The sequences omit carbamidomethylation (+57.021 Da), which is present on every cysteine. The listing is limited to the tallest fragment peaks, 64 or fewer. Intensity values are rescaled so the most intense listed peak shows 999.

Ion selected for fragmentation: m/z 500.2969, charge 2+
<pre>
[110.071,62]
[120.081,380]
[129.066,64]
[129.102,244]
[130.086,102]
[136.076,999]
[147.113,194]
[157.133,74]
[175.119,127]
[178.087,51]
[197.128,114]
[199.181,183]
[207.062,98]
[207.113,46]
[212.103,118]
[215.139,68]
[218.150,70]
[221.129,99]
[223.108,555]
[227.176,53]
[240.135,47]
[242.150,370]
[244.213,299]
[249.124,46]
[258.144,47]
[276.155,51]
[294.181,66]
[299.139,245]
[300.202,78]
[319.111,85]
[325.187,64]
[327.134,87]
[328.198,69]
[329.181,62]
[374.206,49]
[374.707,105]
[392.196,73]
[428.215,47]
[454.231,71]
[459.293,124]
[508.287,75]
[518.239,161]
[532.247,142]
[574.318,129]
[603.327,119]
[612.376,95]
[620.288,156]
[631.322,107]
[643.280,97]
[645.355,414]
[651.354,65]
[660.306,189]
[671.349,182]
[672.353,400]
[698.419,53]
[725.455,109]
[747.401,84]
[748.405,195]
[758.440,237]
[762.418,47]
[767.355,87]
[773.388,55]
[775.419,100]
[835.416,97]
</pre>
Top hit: GALLADIQAK - 0.99
PTMs: none | Formula: C44H78N12O14 | Calculated monoisotopic mass: 998.5760 Da | Error: +3.2 ppm | Share of listed intensity explained: 23% | Bond coverage: 7 of 9 | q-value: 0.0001 | Precursor neutral mass: 998.579 Da | Order not fixed by the main ion series: G1-A2, I7-Q8
Peak assignments:
- 129.066: b2
- 129.102: y1-H2O
- 130.086: y1-NH3
- 147.113: y1
- 218.150: y2
- 242.150: b3
- 328.198: y3-H2O
- 329.181: y3-NH3
- 459.293: y4
- 574.318: y5
- 645.355: y6
- 758.440: y7

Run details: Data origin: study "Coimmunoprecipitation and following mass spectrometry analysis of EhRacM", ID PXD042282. The sample comes from Entamoeba histolytica HM-1:IMSS. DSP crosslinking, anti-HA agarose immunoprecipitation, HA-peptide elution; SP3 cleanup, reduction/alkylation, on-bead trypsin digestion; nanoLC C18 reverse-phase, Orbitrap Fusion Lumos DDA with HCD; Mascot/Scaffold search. Conditions of this sample: strain: HM-1:IMSS; material: trophozoites; genotype: HA-EhRacM overexpression; treatment: DSP crosslinking; medium: BIS medium; extract: anti-HA co-immunoprecipitation eluate. The protease here was trypsin. Acquisition instrument: Orbitrap Fusion Lumos.